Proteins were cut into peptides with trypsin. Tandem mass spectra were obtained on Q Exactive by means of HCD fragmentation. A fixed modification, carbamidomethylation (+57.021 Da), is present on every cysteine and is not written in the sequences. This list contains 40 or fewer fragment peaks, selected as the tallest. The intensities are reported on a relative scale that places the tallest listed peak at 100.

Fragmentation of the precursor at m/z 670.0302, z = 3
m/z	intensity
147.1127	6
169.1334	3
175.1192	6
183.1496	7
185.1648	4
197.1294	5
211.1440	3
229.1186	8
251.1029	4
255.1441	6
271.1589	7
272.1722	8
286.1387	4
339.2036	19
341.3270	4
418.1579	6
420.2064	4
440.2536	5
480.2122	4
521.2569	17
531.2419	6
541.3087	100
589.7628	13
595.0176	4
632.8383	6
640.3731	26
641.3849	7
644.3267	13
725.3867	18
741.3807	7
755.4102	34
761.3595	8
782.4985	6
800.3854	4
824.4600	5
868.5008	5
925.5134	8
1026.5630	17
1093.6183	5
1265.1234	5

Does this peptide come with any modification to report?
No, none to report.

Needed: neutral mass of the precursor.
The m/z less the proton mass (1.00728), all multiplied by 3, is 2007.069 Da.

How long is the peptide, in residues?
Residues: 19.

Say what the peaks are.
169.1334 int VP-CO, 175.1192 y1+, 183.1496 int LP-CO, 197.1294 int VP, 211.1440 int LP, 229.1186 b2+, 255.1441 y2-NH3+, 271.1589 y5++, 272.1722 y2+, 286.1387 int GLD, 339.2036 int QLP, 418.1579 int DSSQ, 440.2536 int PLQT, 531.2419 b5+, 541.3087 y5+, 640.3731 y6+, 644.3267 b6+, 741.3807 b7+, 755.4102 y7+, 925.5134 y9+, 1026.5630 y10+

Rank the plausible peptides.
LDSSQLPLQTGLDVPATPR (prob. 99%)

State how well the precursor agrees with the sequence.
From the calculated m/z, 670.0285, an error of +2.5 ppm follows.

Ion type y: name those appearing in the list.
y1, y2, y5, y6, y7, y9 and y10.

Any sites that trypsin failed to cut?
No, none.

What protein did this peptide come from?
Protein ELYS (Ahctf1, Q8CJF7), residues 1938 to 1956.